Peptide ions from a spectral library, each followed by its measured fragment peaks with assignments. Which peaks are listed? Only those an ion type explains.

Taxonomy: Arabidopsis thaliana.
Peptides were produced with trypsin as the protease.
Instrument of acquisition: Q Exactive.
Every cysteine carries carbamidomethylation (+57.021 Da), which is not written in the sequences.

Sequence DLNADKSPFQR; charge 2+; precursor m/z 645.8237
- [158.092,8] [y1-NH3]
- [175.119,32] [y1]
- [186.087,26] [NA internal]
- [201.123,83] [a2]
- [229.118,40] [b2]
- [244.130,5] [DK internal]
- [301.115,6] [NAD internal]
- [303.178,5] [y2]
- [343.161,38] [b3]
- [414.198,19] [b4]
- [474.749,8] [y8++]
- [531.768,60] [y9++]
- [547.299,83] [y4]
- [588.311,27] [y10++]
- [634.331,100] [y5]
- [636.820,9] [precursor-H2O++]
- [637.311,25] [precursor-NH3++]
- [744.349,8] [b7]
- [762.424,55] [y6]
- [877.455,61] [y7]
- [948.490,40] [y8]
- [1045.505,17] [y9-NH3]
- [1062.527,30] [y9]
Chance of being right: 99%

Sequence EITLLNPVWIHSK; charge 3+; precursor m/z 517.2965
- [110.071,18] [immonium H]
- [129.102,4] [y1-H2O]
- [130.086,4] [y1-NH3]
- [159.091,13] [immonium W]
- [169.133,29] [PV-CO internal]
- [197.128,63] [PV internal]
- [215.138,100] [a2]
- [225.099,11] [HS internal]
- [225.122,7] [b2-H2O]
- [228.135,22] [LN internal]
- [234.144,6] [y2]
- [243.133,5] [b2]
- [311.170,4] [NPV internal]
- [326.169,33] [b3-H2O]
- [328.222,12] [ITL internal]
- [341.218,6] [LLN internal]
- [353.190,5] [y3-H2O]
- [371.203,32] [y3]
- [433.748,35] [y7++]
- [437.228,13] [WIH internal]
- [439.255,15] [b4-H2O]
- [442.265,5] [TLLN internal]
- [482.257,4] [y8-NH3++]
- [484.289,12] [y4]
- [490.771,4] [y8++]
- [496.292,4] [PVWI internal]
- [552.338,5] [b5-H2O]
- [633.352,4] [PVWIH internal]
- [670.367,72] [y5]
- [769.438,12] [y6]
- [866.486,69] [y7]
- [980.526,20] [y8]
- [1093.614,7] [y9]
Chance of being right: 99%

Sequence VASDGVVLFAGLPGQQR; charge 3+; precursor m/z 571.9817
- [120.081,29] [immonium F]
- [143.118,9] [a2]
- [171.113,6] [b2]
- [175.119,4] [y1]
- [219.112,2] [FA internal]
- [256.164,2] [GVV internal]
- [260.086,1] [SDG internal]
- [272.123,1] [DGV internal]
- [276.134,2] [FAG internal]
- [293.159,24] [y5++]
- [303.177,1] [y2]
- [359.156,2] [SDGV internal]
- [402.195,1] [a5]
- [411.196,1] [PGQQ internal]
- [412.182,1] [b5-H2O]
- [430.195,4] [b5]
- [431.237,2] [y3]
- [488.257,14] [y4]
- [511.251,4] [b6-H2O]
- [529.261,9] [b6]
- [568.283,10] [y5-NH3]
- [585.310,100] [y5]
- [628.331,8] [b7]
- [698.393,4] [y6]
- [741.418,9] [b8]
- [755.416,24] [y7]
- [826.451,11] [y8]
- [888.479,3] [b9]
- [973.517,7] [y9]
- [1016.544,2] [b11]
- [1086.605,2] [y10]
Chance of being right: 99%

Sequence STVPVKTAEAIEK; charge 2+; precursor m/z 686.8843
- [129.102,36] [y1-H2O]
- [130.087,6] [y1-NH3]
- [147.113,30] [y1]
- [161.093,4] [a2]
- [169.133,21] [VP-CO internal]
- [171.077,10] [b2-H2O]
- [189.087,23] [b2]
- [197.128,20] [VP internal]
- [258.146,11] [y2-H2O]
- [270.145,33] [b3-H2O]
- [276.156,14] [y2]
- [325.225,4] [PVK internal]
- [445.252,6] [y8++]
- [543.313,100] [y10++]
- [589.316,4] [y5]
- [592.847,18] [y11++]
- [626.345,4] [PVKTAE internal]
- [660.358,6] [y6]
- [677.889,11] [precursor-H2O++]
- [761.399,17] [y7]
- [889.492,27] [y8]
- [913.493,5] [b9]
- [984.524,5] [b10]
- [988.556,6] [y9]
- [1085.621,86] [y10]
- [1097.604,4] [b11]
Chance of being right: 90%

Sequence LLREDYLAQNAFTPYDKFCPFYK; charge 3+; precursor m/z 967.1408
- [200.103,6] [AQ internal]
- [245.128,6] [PF internal]
- [310.176,16] [y2]
- [314.145,10] [AQN internal]
- [376.149,7] [PYD internal]
- [487.768,6] [b8++]
- [504.245,6] [PYDK internal]
- [551.800,11] [b9++]
- [554.297,26] [y4]
- [600.305,7] [b10-NH3++]
- [608.819,19] [b10++]
- [627.348,14] [b5]
- [644.339,38] [b11++]
- [682.821,36] [y10++]
- [714.327,12] [y5]
- [733.341,10] [y11++]
- [768.397,7] [b13++]
- [790.410,17] [b6]
- [811.342,12] [PYDKFC internal]
- [861.395,16] [y6]
- [903.493,37] [b7]
- [961.140,7] [precursor-H2O+++]
- [974.530,43] [b8]
- [989.494,11] [y7]
- [1102.587,27] [b9]
- [1104.523,12] [y8]
- [1216.629,15] [b10]
- [1259.666,8] [a11]
- [1267.583,9] [y9]
- [1287.665,36] [b11]
- [1364.634,100] [y10]
- [1434.734,17] [b12]
- [1465.678,30] [y11]
- [1517.767,6] [b13-H2O]
- [1518.760,7] [b13-NH3]
- [1535.782,25] [b13]
- [1612.754,21] [y12]
Chance of being right: 99%